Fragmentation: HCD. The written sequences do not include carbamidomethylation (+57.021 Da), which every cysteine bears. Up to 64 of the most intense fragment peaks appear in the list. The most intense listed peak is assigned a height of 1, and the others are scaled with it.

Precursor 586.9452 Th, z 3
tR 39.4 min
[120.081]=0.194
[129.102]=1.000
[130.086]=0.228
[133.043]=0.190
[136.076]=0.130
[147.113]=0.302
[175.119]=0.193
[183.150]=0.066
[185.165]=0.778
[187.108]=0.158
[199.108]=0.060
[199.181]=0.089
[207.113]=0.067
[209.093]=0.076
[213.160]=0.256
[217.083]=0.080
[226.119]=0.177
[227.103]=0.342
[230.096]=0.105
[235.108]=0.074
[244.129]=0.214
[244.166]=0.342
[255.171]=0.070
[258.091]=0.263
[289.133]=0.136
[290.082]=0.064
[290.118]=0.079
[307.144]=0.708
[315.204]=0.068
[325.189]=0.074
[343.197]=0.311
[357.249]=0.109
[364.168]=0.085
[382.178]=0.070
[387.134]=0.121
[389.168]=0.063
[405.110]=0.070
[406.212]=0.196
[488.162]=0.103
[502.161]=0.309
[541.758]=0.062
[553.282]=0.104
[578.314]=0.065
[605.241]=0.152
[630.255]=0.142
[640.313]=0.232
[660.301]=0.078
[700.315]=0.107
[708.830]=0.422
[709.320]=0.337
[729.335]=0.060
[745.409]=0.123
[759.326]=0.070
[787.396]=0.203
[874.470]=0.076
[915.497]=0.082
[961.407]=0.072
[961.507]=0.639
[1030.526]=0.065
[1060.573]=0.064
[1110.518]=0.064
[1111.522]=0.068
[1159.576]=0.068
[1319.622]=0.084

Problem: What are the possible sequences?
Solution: KDVPCEDKFSFVCK
Assignment confidence: very high

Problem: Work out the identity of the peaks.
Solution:
  147.113 y1
  307.144 y2
  406.212 y3
  553.282 y4
  640.313 y5
  244.129 b2
  343.197 b3
  129.102 y1-H2O
  130.086 y1-NH3
  289.133 y2-H2O
  290.118 y2-NH3
  226.119 b2-H2O
  227.103 b2-NH3
  325.189 b3-H2O
  315.204 a3
  364.168 int FSF-H2O
  382.178 int FSF
  387.134 int PCE
  405.110 int CED
  502.161 int PCED
  630.255 int PCEDK
  120.081 imm(F)
  133.043 imm(C(cam))

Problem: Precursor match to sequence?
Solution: Error in ppm: +1.2 (calculated m/z 586.9445).

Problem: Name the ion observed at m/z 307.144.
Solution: The peak at m/z 307.144 is y2: the last 2 residues (CK), charge 1+.

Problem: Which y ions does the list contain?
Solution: y1, y2, y3, y4 and y5.